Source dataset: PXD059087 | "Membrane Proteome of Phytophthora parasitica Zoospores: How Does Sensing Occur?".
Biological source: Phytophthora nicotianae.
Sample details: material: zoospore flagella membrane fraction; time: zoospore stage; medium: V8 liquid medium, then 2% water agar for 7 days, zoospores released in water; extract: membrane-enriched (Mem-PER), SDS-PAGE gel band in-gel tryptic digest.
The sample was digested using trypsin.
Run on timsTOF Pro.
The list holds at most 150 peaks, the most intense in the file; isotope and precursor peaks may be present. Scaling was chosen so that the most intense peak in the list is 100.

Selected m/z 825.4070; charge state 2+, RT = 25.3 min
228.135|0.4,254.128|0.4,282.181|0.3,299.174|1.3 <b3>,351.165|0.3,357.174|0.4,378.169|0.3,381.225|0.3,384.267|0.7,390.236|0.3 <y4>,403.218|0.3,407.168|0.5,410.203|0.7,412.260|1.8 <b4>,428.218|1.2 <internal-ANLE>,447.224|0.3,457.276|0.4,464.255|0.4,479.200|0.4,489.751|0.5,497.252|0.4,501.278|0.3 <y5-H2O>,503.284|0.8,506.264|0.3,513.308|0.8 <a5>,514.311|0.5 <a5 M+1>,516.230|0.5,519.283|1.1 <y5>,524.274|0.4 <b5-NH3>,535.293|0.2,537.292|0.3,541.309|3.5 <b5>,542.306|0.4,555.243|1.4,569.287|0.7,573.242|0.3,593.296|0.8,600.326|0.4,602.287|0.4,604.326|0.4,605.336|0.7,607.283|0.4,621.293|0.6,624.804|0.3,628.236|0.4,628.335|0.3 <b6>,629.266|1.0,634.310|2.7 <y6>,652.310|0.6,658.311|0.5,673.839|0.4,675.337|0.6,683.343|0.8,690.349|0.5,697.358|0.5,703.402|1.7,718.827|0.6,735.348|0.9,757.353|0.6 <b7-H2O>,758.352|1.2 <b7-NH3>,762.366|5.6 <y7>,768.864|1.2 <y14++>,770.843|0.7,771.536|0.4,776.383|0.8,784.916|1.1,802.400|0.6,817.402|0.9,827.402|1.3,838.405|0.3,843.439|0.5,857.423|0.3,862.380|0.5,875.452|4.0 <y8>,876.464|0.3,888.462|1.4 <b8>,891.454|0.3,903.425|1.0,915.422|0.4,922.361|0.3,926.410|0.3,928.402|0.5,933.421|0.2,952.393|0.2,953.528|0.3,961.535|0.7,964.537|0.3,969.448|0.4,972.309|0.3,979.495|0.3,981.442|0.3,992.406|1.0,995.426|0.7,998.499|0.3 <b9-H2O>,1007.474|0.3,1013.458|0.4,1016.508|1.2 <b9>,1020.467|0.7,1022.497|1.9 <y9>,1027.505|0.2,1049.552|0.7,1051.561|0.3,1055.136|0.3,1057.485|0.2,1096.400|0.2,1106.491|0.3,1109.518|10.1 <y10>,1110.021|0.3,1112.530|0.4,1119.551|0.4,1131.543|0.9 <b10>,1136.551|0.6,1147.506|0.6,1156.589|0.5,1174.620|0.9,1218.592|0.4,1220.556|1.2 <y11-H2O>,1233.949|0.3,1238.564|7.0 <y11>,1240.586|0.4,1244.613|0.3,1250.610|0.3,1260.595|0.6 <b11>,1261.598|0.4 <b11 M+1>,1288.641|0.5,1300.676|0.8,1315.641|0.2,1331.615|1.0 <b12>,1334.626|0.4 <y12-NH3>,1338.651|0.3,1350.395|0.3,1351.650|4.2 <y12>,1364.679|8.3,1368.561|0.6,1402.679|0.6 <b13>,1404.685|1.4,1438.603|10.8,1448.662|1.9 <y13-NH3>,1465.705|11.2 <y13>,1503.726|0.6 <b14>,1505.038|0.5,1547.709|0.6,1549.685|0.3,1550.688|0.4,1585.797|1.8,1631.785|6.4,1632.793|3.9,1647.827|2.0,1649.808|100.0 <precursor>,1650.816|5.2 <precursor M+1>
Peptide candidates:
* IANLESM(+15.99)LQDEAATK (confidence 99%)
Molecular formula: C68H116N18O27S | Monoisotopic mass: 1648.7978 Da | Precursor mass error: +1.0 ppm | Precursor neutral mass: 1648.799 Da